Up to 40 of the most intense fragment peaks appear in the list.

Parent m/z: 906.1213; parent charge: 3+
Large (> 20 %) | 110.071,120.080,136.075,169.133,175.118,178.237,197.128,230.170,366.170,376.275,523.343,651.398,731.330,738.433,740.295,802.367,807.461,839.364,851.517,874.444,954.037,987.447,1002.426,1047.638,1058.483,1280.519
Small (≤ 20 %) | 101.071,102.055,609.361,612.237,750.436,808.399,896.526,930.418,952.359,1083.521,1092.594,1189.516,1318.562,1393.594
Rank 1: DNSASHQVYYDLFEPVLSQFK(+229.16) 0.99
Share of listed intensity explained: 57%
Bonds covered: 12 of 20
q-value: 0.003
Species: Felis catus
Order not fixed by the main ion series: D1-H6, Y10-D11, F13-E14, P15-V16
Peak assignments: imm Q 101.071, imm E 102.055, imm H 110.071, imm F 120.080, imm Y 136.075, int PV-CO 169.133, int PV 197.128, tag ion 230.170, y(1) 376.275, y(2) 523.343, b(6) 612.237, y(3) 651.398, y(4) 738.433, b(7) 740.295, b(8) 839.364, y(5) 851.517, b(9) 1002.426, y(7) 1047.638, b(11) 1280.519, b(12) 1393.594

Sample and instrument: This sample is of Felis catus origin. The study profiles metabolic reprogramming in the kidneys of domestic cats with spontaneous chronic kidney disease, comparing healthy controls, early-stage (IRIS 1/2) and late-stage (IRIS 3/4) CKD. Renal cortex and medulla proteomes were measured with TMT 6-plex multiplexing, with pooled reference channels in every set, alongside serum metabolomics and tissue RNA-seq. The sample: material: kidney cortex. Protease: trypsin. The data come from Orbitrap Fusion Lumos.